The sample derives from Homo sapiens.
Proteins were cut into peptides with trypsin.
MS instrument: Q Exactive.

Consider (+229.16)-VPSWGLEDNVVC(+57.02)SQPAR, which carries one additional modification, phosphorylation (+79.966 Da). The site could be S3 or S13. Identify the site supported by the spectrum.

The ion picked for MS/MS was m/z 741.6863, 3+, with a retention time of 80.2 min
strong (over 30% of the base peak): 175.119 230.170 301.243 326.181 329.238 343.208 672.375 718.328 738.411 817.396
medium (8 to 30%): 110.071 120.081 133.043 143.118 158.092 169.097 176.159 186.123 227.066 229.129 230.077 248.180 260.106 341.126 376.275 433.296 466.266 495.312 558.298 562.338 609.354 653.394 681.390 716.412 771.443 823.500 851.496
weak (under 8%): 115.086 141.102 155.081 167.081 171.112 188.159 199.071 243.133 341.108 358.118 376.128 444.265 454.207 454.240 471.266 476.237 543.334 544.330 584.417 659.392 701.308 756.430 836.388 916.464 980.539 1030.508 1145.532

Take y5 at 558.298, y6 at 718.328 and y7 at 817.396: this evidence fits S3 and not S13. It is on S3, making the peptide (+229.16)-VPS(+79.97)WGLEDNVVC(+57.02)SQPAR.

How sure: 99%
Labelled peaks:
- 133.043: C(cam) immonium
- 141.102: internal-PA-CO
- 143.118: internal-GL-CO
- 158.092: y1-NH3
- 169.097: internal-PA
- 171.112: internal-GL
- 175.119: y1
- 229.129: y2-NH3
- 230.077: internal-DN
- 230.170: cleaved tag
- 243.133: internal-LE
- 260.106: internal-VC(+57.02)
- 301.243: a1
- 326.181: y3-NH3
- 329.238: b1
- 343.208: y3
- 358.118: internal-C(+57.02)SQ-H2O
- 376.128: internal-C(+57.02)SQ
- 454.240: y4-NH3
- 471.266: y4
- 495.312: b3-H3PO4
- 558.298: y5
- 681.390: b4-H3PO4
- 701.308: y6-NH3
- 718.328: y6
- 738.411: b5-H3PO4
- 817.396: y7
- 836.388: b5
- 851.496: b6-H3PO4
- 916.464: y8
- 980.539: b7-H3PO4
- 1030.508: y9
- 1145.532: y10